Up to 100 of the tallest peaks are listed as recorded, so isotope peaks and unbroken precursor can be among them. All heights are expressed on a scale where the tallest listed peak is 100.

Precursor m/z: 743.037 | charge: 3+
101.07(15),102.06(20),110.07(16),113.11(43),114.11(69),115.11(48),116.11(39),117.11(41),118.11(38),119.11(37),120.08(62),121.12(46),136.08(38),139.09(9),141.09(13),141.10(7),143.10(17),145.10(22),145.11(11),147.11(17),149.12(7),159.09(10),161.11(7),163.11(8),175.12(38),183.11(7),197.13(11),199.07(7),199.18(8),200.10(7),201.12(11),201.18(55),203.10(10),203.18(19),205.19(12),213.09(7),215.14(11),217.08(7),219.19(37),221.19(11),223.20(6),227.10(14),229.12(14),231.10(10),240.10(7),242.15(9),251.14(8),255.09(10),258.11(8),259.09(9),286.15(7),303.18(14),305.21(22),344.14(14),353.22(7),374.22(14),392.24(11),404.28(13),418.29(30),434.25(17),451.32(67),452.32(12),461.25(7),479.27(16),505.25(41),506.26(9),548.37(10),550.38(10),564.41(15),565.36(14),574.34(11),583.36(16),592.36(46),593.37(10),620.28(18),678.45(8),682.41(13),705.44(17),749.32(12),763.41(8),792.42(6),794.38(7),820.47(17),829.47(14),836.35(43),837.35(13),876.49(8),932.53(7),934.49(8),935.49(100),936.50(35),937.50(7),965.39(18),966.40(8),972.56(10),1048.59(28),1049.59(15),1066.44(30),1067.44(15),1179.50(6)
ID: (itraq8)-SSLLDDLLTESEDMAQR
ID confidence: 99%
Modified residues: an iTRAQ 8-plex tag on the N-terminus; Chemical formula: C85[13C]7H155N24[15N]O36S; Theoretical neutral mass: 2226.0992 Da; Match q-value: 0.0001; Source protein: Dynamin-1-like protein (DNM1L, O00429); Location: 693-709
Labelled peaks:
175.12: y1
303.18: y2
374.22: y3
505.25: y4
620.28: y5
749.32: y6
836.35: y7
965.39: y8
1066.44: y9
392.24: b1
479.27: b2
592.36: b3
705.44: b4
820.47: b5
935.49: b6
1048.59: b7
286.15: y2-NH3
574.34: b3-H2O
344.14: int LDD
101.07: Imm-Q
102.06: Imm-E
305.21: tag ion
113.11: reporter ion
114.11: reporter ion
115.11: reporter ion
116.11: reporter ion
117.11: reporter ion
118.11: reporter ion
119.11: reporter ion
121.12: reporter ion
506.26: y4 13C
936.50: b6 13C
937.50: b6 13C2
966.40: y8 13C
1049.59: b7 13C
1067.44: y9 13C

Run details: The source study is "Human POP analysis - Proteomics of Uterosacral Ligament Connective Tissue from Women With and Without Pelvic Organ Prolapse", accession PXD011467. Organism(s): Homo sapiens. The proteins were cleaved with trypsin. Note that the instrument was Q Exactive.